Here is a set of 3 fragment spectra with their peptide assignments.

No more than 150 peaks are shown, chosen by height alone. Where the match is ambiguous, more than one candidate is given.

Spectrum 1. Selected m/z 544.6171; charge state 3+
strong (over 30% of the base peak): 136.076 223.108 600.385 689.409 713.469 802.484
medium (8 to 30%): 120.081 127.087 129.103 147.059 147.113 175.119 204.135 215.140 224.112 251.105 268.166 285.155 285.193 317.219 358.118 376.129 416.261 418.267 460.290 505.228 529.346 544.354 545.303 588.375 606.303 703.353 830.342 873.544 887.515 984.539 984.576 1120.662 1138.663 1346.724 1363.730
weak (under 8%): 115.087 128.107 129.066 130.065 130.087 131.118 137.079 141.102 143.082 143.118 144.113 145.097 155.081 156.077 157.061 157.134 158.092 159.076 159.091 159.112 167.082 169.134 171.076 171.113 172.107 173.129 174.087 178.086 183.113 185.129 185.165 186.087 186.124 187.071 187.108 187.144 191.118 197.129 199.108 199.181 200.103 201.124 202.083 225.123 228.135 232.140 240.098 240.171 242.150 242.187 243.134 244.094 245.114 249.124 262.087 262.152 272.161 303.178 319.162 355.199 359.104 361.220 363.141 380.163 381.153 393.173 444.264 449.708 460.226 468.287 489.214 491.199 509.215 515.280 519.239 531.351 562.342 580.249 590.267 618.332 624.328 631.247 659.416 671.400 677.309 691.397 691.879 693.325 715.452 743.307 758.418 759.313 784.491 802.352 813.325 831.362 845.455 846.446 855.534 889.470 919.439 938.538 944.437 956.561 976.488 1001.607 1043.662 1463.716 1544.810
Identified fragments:
* 147.113 = y1 +K
* 204.135 = y2 +G
* 317.219 = y3 +L
* 159.112 = y3++
* 418.267 = y4 +T
* 531.351 = y5 +L
* 588.375 = y6 +G
* 873.544 = y9 +ALT
* 1001.607 = y10 +Q
* 1138.663 = y11 +H
* 1544.810 = y14 +YEN
* 251.105 = b2 +SY
* 631.247 = b5 +ENH
* 759.313 = b6 +Q
* 380.163 = b6++
* 830.342 = b7 +A
* 129.103 = y1-H2O
* 130.087 = y1-NH3
* 186.124 = y2-H2O
* 187.108 = y2-NH3
* 201.124 = y4-NH3++
* 784.491 = y8-H2O
* 855.534 = y9-H2O
* 984.576 = y10-NH3
* 1120.662 = y11-H2O
* 1363.730 = y13-H2O
* 813.325 = b7-NH3
* 223.108 = a2
* 802.352 = a7
* 272.161 = int. LTG
* 363.141 = int. ENH-H2O
* 381.153 = int. ENH
* 509.215 = int. ENHQ
* 136.076 = immonium Y
* 137.079 = immonium Y M+1
* 224.112 = a2 M+1
Call: SYENHQALTGLTLGK (99%)
Organism: Enterobacter cloacae

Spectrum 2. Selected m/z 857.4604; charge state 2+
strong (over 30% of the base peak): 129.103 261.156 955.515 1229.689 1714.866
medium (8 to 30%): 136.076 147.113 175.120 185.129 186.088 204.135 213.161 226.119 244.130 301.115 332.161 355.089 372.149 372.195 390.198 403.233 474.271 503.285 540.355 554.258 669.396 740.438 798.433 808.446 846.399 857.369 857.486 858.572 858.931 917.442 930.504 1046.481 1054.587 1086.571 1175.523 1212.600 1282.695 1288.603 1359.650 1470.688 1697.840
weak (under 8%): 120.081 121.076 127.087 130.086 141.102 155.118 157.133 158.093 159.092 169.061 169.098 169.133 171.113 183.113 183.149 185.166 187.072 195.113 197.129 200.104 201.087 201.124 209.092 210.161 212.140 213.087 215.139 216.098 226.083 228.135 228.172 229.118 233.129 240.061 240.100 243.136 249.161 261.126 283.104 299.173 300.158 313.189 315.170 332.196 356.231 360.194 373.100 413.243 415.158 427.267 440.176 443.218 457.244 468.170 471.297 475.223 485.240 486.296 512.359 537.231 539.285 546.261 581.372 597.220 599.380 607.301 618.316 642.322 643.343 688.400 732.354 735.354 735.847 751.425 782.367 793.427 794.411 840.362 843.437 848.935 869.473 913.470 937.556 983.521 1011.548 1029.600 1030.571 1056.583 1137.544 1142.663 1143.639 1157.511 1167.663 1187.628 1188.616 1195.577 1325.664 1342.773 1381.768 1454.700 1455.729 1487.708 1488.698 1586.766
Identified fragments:
* 147.113 = y1 +K
* 204.135 = y2 +G
* 332.196 = y3 +Q
* 403.233 = y4 +A
* 474.271 = y5 +A
* 688.400 = y7 +TI
* 930.504 = y9 +NQ
* 1142.663 = y11 +LV
* 1229.689 = y12 +S
* 1342.773 = y13 +I
* 186.088 = b2 +NA
* 301.115 = b3 +D
* 372.149 = b4 +A
* 485.240 = b5 +I
* 129.103 = y1-H2O
* 130.086 = y1-NH3
* 315.170 = y3-NH3
* 457.244 = y5-NH3
* 913.470 = y9-NH3
* 1011.548 = y10-H2O
* 169.061 = b2-NH3
* 283.104 = b3-H2O
* 554.258 = b6-H2O
* 158.093 = a2
Call: NADAISLVNQTIAAQGK (99%)
Organism: Enterobacter cloacae

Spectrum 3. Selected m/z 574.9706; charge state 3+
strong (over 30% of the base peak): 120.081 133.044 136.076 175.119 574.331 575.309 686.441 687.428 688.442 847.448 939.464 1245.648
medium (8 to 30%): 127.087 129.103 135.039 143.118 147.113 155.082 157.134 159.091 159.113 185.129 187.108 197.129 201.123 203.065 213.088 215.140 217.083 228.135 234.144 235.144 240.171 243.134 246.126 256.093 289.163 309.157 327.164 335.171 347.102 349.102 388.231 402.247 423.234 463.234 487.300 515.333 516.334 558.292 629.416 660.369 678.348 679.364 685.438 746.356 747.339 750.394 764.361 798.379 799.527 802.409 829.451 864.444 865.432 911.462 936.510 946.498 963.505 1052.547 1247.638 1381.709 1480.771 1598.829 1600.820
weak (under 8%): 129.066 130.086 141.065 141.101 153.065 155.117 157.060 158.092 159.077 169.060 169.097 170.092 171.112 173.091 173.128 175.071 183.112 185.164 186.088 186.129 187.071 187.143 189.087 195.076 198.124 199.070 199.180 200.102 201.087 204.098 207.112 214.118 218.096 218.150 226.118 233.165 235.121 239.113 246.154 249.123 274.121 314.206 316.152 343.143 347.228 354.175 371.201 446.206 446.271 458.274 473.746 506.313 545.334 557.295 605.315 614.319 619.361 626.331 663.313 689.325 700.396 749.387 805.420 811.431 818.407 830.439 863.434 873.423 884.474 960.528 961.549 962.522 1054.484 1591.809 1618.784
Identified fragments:
* 175.119 = y1 +R
* 458.274 = y4 +PVS
* 802.409 = y7 +DTQ
* 939.464 = y8 +H
* 1052.547 = y9 +I
* 1381.709 = y12 +SEL
* 1480.771 = y13 +V
* 805.420 = y14++ +E
* 243.134 = b2 +IE
* 158.092 = y1-NH3
* 1591.809 = y14-H2O
* 1247.638 = b11-H2O
* 215.140 = a2
* 314.206 = a3
Call: IEVSELIHDTQPVSR (90%)

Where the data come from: The sample was taken from Enterobacter cloacae. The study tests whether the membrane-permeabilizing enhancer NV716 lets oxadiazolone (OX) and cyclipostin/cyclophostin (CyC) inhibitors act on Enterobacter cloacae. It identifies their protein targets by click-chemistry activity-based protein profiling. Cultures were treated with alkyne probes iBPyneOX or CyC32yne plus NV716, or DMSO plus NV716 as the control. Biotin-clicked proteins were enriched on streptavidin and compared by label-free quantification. Enzyme: trypsin. Measurements were performed with Q Exactive Plus as the instrument. These are deconvoluted peaks, so an ion of higher charge, the precursor included, can appear at its 1+ m/z.